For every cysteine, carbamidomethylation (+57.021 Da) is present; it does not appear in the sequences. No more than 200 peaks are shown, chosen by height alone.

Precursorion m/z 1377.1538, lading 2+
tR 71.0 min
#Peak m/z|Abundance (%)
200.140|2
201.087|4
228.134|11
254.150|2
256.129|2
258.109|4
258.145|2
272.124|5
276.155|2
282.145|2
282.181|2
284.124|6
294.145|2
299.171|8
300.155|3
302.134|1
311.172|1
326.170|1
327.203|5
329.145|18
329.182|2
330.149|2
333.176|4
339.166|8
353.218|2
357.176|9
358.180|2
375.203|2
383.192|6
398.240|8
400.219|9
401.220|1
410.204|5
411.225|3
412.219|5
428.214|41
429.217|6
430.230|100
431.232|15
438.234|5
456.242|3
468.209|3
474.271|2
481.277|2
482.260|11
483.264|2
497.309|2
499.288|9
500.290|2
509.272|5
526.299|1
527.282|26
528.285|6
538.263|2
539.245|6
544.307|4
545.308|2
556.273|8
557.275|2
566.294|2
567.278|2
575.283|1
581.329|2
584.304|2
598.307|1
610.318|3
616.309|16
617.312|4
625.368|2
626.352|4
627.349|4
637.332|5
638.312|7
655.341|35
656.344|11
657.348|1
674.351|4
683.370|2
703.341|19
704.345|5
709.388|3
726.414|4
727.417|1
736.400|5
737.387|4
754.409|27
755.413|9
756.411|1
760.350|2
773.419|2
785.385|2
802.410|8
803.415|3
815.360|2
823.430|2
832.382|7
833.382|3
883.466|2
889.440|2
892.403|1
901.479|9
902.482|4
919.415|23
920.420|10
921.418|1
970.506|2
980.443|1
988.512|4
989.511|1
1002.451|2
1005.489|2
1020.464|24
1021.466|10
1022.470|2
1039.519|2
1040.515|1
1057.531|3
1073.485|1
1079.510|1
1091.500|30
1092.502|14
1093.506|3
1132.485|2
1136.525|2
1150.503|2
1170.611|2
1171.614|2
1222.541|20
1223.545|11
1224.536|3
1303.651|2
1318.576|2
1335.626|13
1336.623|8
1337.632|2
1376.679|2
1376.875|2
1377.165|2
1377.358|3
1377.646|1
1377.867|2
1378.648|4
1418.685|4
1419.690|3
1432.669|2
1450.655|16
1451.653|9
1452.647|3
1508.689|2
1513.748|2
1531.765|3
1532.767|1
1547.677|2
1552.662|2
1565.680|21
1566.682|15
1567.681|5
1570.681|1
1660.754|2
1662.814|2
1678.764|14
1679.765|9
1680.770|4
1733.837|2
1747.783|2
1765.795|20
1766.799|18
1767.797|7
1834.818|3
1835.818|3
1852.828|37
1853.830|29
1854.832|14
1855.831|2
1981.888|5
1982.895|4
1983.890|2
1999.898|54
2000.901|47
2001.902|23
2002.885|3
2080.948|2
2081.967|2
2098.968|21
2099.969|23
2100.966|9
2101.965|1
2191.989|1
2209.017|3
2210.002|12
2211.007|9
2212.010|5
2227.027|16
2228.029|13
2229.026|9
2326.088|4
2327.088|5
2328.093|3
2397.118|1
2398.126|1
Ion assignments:
mz,ion
276.16,y2 +EK
333.18,y3 +G
430.23,y4 +P
616.31,y5 +W
703.34,y6 +S
832.38,y7 +E
919.42,y8 +S
1020.46,y9 +T
1091.50,y10 +A
1222.54,y11 +M
1335.63,y12 +L
1450.66,y13 +D
1565.68,y14 +D
1678.76,y15 +L
1765.80,y16 +S
1852.83,y17 +S
1999.90,y18 +F
2098.97,y19 +V
2227.03,y20 +Q
2326.09,y21 +V
2397.12,y22 +A
228.13,b3 +VGA
357.18,b4 +E
428.21,b5 +A
527.28,b6 +V
655.34,b7 +Q
754.41,b8 +V
901.48,b9 +F
988.51,b10 +S
1303.65,b13 +SLD
1418.69,b14 +D
1531.77,b15 +L
1662.81,b16 +M
1733.84,b17 +A
258.15,y2-H2O
412.22,y4-H2O
815.36,y7-NH3
1002.45,y9-H2O
1073.49,y10-H2O
1547.68,y14-H2O
1660.75,y15-H2O
1747.78,y16-H2O
1834.82,y17-H2O
1981.89,y18-H2O
2080.95,y19-H2O
2209.02,y20-H2O
2210.00,y20-NH3
339.17,b4-H2O
410.20,b5-H2O
509.27,b6-H2O
637.33,b7-H2O
638.31,b7-NH3
736.40,b8-H2O
737.39,b8-NH3
883.47,b9-H2O
970.51,b10-H2O
1057.53,b11-H2O
1170.61,b12-H2O
1513.75,b15-H2O
200.14,a3
329.18,a4
400.22,a5
499.29,a6
627.35,a7
726.41,a8
201.09,int. AE
258.11,int. GAE
272.12,int. AEA
282.15,int. EAV-H2O
284.12,int. PGE
299.17,int. AVQ
300.16,int. EAV
327.20,int. VQV
329.15,int. GAEA
375.20,int. QVF
398.24,int. AVQV
474.27,int. VQVF
330.15,int. GAEA 13C
358.18,b4 13C
401.22,a5 13C
429.22,b5 13C
431.23,y4 13C
500.29,a6 13C
528.29,b6 13C
617.31,y5 13C
656.34,b7 13C
657.35,b7 13C2
704.35,y6 13C
727.42,a8 13C
755.41,b8 13C
756.41,b8 13C2
833.38,y7 13C
902.48,b9 13C
920.42,y8 13C
921.42,y8 13C2
989.51,b10 13C
1021.47,y9 13C
1022.47,y9 13C2
1092.50,y10 13C
1093.51,y10 13C2
1171.61,b12-H2O 13C
1223.55,y11 13C
1336.62,y12 13C
1337.63,y12 13C2
1419.69,b14 13C
1451.65,y13 13C
1452.65,y13 13C2
1532.77,b15 13C
1566.68,y14 13C
1567.68,y14 13C2
1679.77,y15 13C
1680.77,y15 13C2
1766.80,y16 13C
1767.80,y16 13C2
1835.82,y17-H2O 13C
1853.83,y17 13C
1854.83,y17 13C2
1855.83,y17 13C3
1982.90,y18-H2O 13C
1983.89,y18-H2O 13C2
2000.90,y18 13C
2001.90,y18 13C2
2081.97,y19-H2O 13C
2099.97,y19 13C
2100.97,y19 13C2
2101.97,y19 13C3
2211.01,y20-NH3 13C
2212.01,y20-NH3 13C2
2228.03,y20 13C
2229.03,y20 13C2
2327.09,y21 13C
2328.09,y21 13C2
2398.13,y22 13C
Putative peptide: VGAEAVQVFSSLDDLMATSESWPGEK - almost certain, 99%
Modified residues: none | Elemental formula: C120H185N29O43S | Calculated mass: 2752.2902 Da | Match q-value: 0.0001 | Protein's organism: Synechocystis sp.

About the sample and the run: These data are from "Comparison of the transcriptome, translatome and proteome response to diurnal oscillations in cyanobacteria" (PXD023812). This one is from Synechocystis sp. PCC 6803 substr. GT-I. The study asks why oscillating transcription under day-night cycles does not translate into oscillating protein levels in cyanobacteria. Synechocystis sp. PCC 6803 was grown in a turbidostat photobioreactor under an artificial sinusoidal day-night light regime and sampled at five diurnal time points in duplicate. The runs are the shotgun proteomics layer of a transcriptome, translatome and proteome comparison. The sample: strain: PCC 6803 substrain GT-I; material: cells; medium: BG-11; setting: turbidostat photobioreactor, artificial day-night light regime, 7% CO2. Proteins were proteolysed with trypsin. The instrument in this experiment was Q Exactive HF; ions were fragmented by HCD.